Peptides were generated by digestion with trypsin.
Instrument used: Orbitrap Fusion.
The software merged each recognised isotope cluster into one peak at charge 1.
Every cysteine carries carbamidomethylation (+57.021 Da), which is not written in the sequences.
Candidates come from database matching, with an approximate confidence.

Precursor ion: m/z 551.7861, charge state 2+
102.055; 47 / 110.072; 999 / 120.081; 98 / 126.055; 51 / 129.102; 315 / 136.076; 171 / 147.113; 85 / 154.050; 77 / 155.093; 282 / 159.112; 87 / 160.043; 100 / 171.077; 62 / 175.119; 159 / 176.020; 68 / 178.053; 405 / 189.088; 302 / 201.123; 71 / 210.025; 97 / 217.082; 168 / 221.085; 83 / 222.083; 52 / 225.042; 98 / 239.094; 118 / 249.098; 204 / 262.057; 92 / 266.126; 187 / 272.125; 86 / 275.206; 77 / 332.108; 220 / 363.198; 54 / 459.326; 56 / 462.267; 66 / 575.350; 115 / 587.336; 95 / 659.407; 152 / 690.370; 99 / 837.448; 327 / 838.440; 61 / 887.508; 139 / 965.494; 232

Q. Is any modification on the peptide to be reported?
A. The answer is no.

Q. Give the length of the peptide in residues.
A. Number of residues: 9.

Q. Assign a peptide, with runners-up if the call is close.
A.
- HQFDIVSTR (high)

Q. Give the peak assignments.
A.
* 110.072 = Imm-H
* 120.081 = Imm-F
* 171.077 = int. ST-18
* 175.119 = y1
* 189.088 = int. ST
* 249.098 = b2-17
* 266.126 = b2
* 363.198 = y3
* 462.267 = y4
* 575.350 = y5
* 690.370 = y6
* 837.448 = y7
* 965.494 = y8